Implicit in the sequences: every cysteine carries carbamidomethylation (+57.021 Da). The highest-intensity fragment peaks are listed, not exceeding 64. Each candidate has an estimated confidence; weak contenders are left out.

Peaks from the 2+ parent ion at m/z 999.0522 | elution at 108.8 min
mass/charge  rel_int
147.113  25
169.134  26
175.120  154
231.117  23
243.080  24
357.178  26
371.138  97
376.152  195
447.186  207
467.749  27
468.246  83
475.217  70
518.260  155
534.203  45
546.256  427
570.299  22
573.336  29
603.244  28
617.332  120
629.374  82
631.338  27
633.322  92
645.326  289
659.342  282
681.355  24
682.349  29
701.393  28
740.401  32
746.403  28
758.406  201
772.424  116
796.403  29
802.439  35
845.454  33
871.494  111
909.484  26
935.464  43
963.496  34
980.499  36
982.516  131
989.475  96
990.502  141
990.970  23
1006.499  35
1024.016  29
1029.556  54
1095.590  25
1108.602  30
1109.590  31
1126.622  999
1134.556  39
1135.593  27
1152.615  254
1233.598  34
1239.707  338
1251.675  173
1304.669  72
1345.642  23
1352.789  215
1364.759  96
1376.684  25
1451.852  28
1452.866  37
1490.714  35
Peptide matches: {"VPYDAVILPGGLTGAQNLAK": "probable, 90%"}
Mods: none; Molecular formula: C91H149N23O27; Monoisotopic mass: 1996.0993 Da; Precursor error: -4.7 ppm; Backbone bonds with an ion: 10 of 19; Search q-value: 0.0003; Protein match: DJ-1/PfpI domain-containing protein (NEMVEDRAFT_v1g190290, A7SJ12); Residues: 68-87; Protein's organism: Nematostella vectensis; Precursor neutral mass: 1996.090 Da
Peak identities: {"147.113": "y1+", "169.134": "a2+", "376.152": "int(PYD)", "447.186": "int(PYDA)", "475.217": "b4+", "518.260": "a5+", "546.256": "b5+", "573.336": "y5+", "617.332": "a6+", "645.326": "b6+", "659.342": "int(PYDAVI)", "701.393": "y7+", "740.401": "b7-H2O+", "758.406": "b7+", "802.439": "y8+", "871.494": "b8+", "1029.556": "y11+", "1108.602": "y12-H2O+", "1109.590": "y12-NH3+", "1126.622": "y12+", "1239.707": "y13+", "1352.789": "y14+", "1451.852": "y15+", "1452.866": "y15+ isotope"}

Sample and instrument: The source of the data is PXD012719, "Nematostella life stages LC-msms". The sample analysed here came from Nematostella vectensis. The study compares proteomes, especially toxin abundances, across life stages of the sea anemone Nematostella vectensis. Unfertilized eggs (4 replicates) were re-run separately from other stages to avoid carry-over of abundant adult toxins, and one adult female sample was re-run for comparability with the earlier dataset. Proteolysis was carried out with trypsin. Run on Q Exactive, fragmented with HCD.